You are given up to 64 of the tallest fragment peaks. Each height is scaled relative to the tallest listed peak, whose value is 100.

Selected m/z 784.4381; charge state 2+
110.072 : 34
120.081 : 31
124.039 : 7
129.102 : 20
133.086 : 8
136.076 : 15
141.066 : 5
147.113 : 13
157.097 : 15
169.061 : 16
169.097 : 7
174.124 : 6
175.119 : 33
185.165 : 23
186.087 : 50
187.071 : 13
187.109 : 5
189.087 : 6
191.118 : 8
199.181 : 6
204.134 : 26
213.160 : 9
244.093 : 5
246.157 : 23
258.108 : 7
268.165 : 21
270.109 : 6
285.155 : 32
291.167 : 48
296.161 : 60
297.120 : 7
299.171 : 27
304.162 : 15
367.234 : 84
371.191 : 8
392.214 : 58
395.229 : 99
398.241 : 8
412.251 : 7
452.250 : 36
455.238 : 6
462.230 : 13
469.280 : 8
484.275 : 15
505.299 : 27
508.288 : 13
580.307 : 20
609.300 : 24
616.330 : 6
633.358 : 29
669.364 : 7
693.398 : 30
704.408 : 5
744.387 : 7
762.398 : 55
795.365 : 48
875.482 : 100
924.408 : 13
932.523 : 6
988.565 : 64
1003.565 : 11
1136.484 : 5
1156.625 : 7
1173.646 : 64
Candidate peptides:
1. [Gln->pyro-Glu]-QALVGQIIEQLTSGK 0.99
PTMs: cyclisation to pyroglutamate on the N-terminus | Formula: C69H118N18O23 | Theoretical neutral mass: 1566.8617 Da | Matched intensity: 72% | Bonds covered: 12 of 14 | Measured neutral mass: 1566.862 Da | Order not fixed by the main ion series: Q1-L3
Annotation: 129.102 (y1-H2O), 147.113 (y1), 157.097 (VG internal), 185.165 (LV-CO internal), 186.087 (GQ internal), 187.109 (y2-NH3), 189.087 (TS internal), 204.134 (y2), 213.160 (LV internal), 258.108 (EQ internal), 268.165 (a3), 285.155 (VGQ internal), 291.167 (y3), 296.161 (b3), 299.171 (GQI internal), 367.234 (a4), 371.191 (IEQ internal), 392.214 (y4), 395.229 (b4), 398.241 (LVGQ internal), 452.250 (b5), 484.275 (QIIE internal), 505.299 (y5), 580.307 (b6), 616.330 (y6-NH3), 633.358 (y6), 693.398 (b7), 744.387 (y7-H2O), 762.398 (y7), 875.482 (y8), 988.565 (y9), 1156.625 (y11-NH3), 1173.646 (y11)

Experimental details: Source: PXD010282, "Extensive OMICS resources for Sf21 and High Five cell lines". The study's record names Spodoptera frugiperda and Trichoplusia ni. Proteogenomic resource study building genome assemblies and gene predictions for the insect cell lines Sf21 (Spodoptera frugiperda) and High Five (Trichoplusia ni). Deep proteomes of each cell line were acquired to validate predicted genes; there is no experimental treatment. Experimental condition: strain: Sf21; material: cells; extract: tryptic peptides, high pH reversed-phase prefractionated; method: MaxQuant Andromeda peak list, HCD FTMS. Protease used: trypsin. These are deconvoluted peaks, so an ion of higher charge, the precursor included, can appear at its 1+ m/z.